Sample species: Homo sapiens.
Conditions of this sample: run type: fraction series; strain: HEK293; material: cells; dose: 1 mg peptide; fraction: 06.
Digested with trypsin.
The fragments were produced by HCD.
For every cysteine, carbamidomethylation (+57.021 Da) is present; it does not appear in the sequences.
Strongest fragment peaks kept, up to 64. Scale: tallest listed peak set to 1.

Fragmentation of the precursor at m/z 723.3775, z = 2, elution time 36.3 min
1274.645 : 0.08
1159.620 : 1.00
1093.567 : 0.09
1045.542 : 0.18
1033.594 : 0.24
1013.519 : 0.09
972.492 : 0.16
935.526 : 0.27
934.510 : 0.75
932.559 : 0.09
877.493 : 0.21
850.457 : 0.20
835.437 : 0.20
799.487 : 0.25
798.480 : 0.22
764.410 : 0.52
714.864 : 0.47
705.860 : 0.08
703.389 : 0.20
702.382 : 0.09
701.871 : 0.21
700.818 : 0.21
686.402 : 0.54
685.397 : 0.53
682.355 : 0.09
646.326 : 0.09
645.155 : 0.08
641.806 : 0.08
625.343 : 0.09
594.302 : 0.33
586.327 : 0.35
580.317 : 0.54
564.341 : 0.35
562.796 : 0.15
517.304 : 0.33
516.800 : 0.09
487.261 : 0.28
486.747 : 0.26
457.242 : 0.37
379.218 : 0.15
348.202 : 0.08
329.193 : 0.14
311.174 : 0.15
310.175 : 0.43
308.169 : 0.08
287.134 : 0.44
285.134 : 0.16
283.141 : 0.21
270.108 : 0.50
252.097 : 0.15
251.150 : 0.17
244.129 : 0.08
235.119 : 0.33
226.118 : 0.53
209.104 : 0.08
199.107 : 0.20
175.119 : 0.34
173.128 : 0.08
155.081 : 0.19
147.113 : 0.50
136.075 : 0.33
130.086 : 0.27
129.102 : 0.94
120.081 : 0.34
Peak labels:
* 147.113 = y1
* 310.175 = y2
* 457.242 = y3
* 594.302 = y4
* 764.410 = y6
* 877.493 = y7
* 934.510 = y8
* 1159.620 = y10
* 580.317 = y10²⁺
* 1274.645 = y11
* 287.134 = b2
* 682.355 = b6
* 129.102 = y1-H2O
* 130.086 = y1-NH3
* 1045.542 = y9-NH3
* 270.108 = b2-NH3
* 835.437 = b8-NH3
* 972.492 = b9-NH3
* 486.747 = b9-NH3²⁺
* 641.806 = b11-NH3²⁺
* 714.864 = parent-NH3²⁺
* 226.118 = internal PQ
* 251.150 = internal LH
* 283.141 = internal PQG
* 285.134 = internal HF
* 308.169 = internal GLH
* 120.081 = imm(F)
* 136.075 = imm(Y)
Candidates:
1. [Carbamyl]-KDPQGLGLHFYK - firm, 98%
Modifications: carbamylation on the N-terminus
Chemical formula: C67H100N18O18
Theoretical neutral mass: 1444.7463 Da
Matched intensity: 59%
Cleavages seen: 9 of 11
From protein: Nuclear pore complex protein Nup155 (NUP155, O75694)
Protein positions: 940-951
Neutral mass: 1444.740 Da